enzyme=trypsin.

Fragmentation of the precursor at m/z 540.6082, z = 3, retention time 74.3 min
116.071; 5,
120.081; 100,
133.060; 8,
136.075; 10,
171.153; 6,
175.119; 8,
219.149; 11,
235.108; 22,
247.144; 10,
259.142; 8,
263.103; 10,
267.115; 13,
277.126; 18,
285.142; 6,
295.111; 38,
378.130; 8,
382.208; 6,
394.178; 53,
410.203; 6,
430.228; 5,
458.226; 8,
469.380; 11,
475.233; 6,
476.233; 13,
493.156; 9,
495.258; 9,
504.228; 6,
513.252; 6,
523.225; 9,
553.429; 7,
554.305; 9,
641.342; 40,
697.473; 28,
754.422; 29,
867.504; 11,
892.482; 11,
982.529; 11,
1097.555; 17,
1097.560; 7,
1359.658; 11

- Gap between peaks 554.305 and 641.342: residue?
  The gap is 87.037, which matches serine (S), residue mass 87.032.

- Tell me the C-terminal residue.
  It is arginine (R).

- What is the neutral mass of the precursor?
  M = (m/z − 1.00728) × 3 = 1618.803 Da.

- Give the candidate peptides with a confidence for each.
  FLDFDDLLSHIER (0.99)

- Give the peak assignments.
  120.081 → imm. F
641.342 → y5
754.422 → y6
1359.658 → y11
867.504 → y7
982.529 → y8
554.305 → y4
493.156 → internal DFDD
175.119 → y1
378.130 → internal DFD
1097.560 → y9

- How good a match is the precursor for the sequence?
  Error in ppm: +2.2 (calculated m/z 540.6070).

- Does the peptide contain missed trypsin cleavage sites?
  Zero missed sites.

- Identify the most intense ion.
  The peak at m/z 120.081 belongs to imm. F, i.e. the immonium ion of phenylalanine.

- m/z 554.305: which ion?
  The ion y4 accounts for m/z 554.305: the last 4 residues (HIER), charge 1+.